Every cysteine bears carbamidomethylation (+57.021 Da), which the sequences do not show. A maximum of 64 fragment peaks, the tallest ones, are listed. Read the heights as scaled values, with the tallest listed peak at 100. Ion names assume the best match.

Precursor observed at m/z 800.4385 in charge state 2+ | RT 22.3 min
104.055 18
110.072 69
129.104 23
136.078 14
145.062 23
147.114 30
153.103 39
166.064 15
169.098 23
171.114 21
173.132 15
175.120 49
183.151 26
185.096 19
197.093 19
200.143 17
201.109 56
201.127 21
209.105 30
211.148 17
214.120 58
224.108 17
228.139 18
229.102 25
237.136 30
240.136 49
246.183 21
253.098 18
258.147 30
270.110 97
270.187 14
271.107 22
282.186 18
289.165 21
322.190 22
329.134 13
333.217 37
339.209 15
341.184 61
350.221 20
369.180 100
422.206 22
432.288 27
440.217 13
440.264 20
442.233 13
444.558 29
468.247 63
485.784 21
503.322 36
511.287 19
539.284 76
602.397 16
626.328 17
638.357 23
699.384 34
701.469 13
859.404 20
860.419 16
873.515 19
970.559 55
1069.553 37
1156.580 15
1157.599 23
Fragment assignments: 147.11 y1, 246.18 y2, 333.22 y3, 432.29 y4, 503.32 y5, 602.40 y6, 701.47 y7, 873.52 y9, 970.56 y10, 485.78 y10(2+), 145.06 b2, 258.15 b3, 129.10 y1-18, 240.14 b3-18, 270.11 internal PGD, 369.18 internal PGDV, 468.25 internal PGDVV, 539.28 internal PGDVVA, 104.06 immonium M
Rank 1: GSIGSPMPGDVVAVSVK
Assignment confidence: almost certain
Calculated mass: 1598.8338 Da
Mass error: +17.9 ppm
Explained intensity: 40%
Bonds covered: 11 of 16
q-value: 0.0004
From protein: Pyruvate carboxylase (CSKR_100146, A0A8T1LZE6)
Protein's organism: Clonorchis sinensis
Measured neutral mass: 1598.862 Da
Stretches of unproven order: G1-S2, G4-M7, G9-D10

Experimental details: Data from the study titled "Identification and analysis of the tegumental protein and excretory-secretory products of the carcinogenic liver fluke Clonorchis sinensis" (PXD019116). Species in the dataset: Rattus norvegicus and Clonorchis sinensis. Proteome characterisation of adult Clonorchis sinensis liver flukes, a carcinogenic parasite, to find excretory-secretory products, tegument proteins and outer surface proteins. Three fractions were each analysed once: 6-h culture supernatant, sequentially extracted tegument, and surface-biotinylated proteins purified by streptavidin. The sample: time: adult stage. Digestion was done with trypsin. Instrument of acquisition: LTQ Orbitrap Elite.